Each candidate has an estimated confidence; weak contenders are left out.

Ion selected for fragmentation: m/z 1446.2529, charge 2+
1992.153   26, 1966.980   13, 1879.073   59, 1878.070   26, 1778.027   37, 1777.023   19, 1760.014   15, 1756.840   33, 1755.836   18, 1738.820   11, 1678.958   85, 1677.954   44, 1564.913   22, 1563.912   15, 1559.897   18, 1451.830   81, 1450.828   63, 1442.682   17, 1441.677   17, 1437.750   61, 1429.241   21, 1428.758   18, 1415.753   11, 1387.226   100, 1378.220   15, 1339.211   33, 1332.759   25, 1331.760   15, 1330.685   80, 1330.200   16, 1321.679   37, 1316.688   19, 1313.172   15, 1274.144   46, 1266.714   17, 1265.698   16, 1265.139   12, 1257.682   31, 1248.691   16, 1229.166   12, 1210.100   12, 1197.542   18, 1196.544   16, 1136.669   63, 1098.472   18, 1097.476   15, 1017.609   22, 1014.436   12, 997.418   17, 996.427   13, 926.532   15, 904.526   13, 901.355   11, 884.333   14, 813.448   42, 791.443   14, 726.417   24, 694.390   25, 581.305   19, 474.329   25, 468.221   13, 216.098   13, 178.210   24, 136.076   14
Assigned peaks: 474.329 (y4); 726.417 (y6 +HD); 813.448 (y7 +S); 926.532 (y8 +I); 1136.669 (y10 +PI); 1450.828 (y13 +GKE); 1563.912 (y14 +I); 1677.954 (y15 +N); 1777.023 (y16 +V); 1878.070 (y17 +T); 216.098 (b2 +NT); 901.355 (b8); 1014.436 (b9 +L); 1441.677 (b13); 1755.836 (b16 +GKE); 1248.691 (y11-NH3); 884.333 (b8-NH3); 996.427 (b9-H2O); 997.418 (b9-NH3); 1097.476 (b10-H2O); 1196.544 (b11-H2O); 1738.820 (b16-NH3); 1321.679 (b24-NH3++); 1378.220 (b25-NH3++); 1437.750 (precursor-NH3++); 468.221 (int. SHDK); 136.076 (imm. Y); 1098.472 (b10-H2O iso1); 1197.542 (b11-H2O iso1); 1442.682 (b13 iso1); 1451.830 (y13 iso1); 1564.913 (y14 iso1); 1678.958 (y15 iso1); 1756.840 (b16 iso1); 1778.027 (y16 iso1)
Shortlist:
#1 NTYGTGC[Carbamidomethyl]FLTVNIGKEPIISHDKLLT | 99%
Monoisotopic mass: 2890.4899 Da
Precursor error: +0.5 ppm
Neutral mass: 2890.491 Da

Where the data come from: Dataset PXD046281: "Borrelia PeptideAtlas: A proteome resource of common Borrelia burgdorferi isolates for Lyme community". The sample was taken from Borreliella burgdorferi. Experimental condition: run type: fraction series; strain: B31-5A4; extract: total proteome, high pH reversed-phase fractionation; fraction: fraction 10.